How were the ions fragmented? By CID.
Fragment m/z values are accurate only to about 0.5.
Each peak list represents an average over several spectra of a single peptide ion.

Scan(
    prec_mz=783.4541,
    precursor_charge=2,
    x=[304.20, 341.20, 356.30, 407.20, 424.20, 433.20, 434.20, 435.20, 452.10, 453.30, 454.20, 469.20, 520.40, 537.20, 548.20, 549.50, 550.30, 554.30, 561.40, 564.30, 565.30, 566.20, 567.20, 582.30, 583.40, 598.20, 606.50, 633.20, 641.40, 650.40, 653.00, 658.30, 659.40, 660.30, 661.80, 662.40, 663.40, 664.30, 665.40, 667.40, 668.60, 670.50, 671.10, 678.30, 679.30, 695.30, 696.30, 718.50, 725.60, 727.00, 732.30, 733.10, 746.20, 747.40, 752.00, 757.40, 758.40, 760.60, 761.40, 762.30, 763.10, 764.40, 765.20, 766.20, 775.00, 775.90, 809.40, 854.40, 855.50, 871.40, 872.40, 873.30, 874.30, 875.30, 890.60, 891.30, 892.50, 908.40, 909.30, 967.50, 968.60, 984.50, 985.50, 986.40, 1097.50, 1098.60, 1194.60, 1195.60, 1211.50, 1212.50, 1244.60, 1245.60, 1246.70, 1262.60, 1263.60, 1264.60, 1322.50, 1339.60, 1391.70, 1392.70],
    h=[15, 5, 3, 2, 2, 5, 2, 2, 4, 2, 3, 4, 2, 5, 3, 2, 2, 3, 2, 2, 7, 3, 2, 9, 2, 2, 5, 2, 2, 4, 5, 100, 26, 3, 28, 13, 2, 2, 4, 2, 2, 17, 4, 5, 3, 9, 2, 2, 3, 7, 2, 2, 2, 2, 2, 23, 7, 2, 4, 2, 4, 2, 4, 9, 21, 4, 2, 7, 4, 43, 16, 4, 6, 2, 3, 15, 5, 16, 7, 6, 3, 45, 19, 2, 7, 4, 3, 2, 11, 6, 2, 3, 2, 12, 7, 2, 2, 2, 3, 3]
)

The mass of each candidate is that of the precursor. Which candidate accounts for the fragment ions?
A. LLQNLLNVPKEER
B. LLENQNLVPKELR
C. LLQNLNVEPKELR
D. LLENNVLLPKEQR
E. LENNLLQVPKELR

Option A: LLQNLLNVPKEER. Matching the b and y ions to the spectrum gives 22 for A, 9 for B, 12 for C, 8 for D and 6 for E.

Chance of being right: 0.99
Peak annotations:
- 304.20: y2
- 433.20: y3
- 434.20: y3 iso1
- 452.10: b4-NH3
- 453.30: b4-NH3 iso1
- 469.20: b4
- 554.30: a5
- 561.40: y4
- 565.30: b5-NH3
- 566.20: b5-NH3 iso1
- 582.30: b5
- 583.40: b5 iso1
- 658.30: y5
- 659.40: y5 iso1
- 670.50: y11^2
- 678.30: b6-NH3
- 679.30: b6-NH3 iso1
- 695.30: b6
- 696.30: b6 iso1
- 757.40: y6
- 758.40: y6 iso1
- 809.40: b7
- 854.40: y7-NH3
- 855.50: y7-NH3 iso1
- 871.40: y7
- 872.40: y7 iso1
- 890.60: b8-H2O
- 891.30: b8-NH3
- 908.40: b8
- 909.30: b8 iso1
- 967.50: y8-NH3
- 968.60: y8-NH3 iso1
- 984.50: y8
- 985.50: y8 iso1
- 1097.50: y9
- 1098.60: y9 iso1
- 1194.60: y10-NH3
- 1195.60: y10-NH3 iso1
- 1211.50: y10
- 1212.50: y10 iso1
- 1245.60: b11-NH3
- 1246.70: b11-NH3 iso1
- 1262.60: b11
- 1263.60: b11 iso1
- 1391.70: b12
- 1392.70: b12 iso1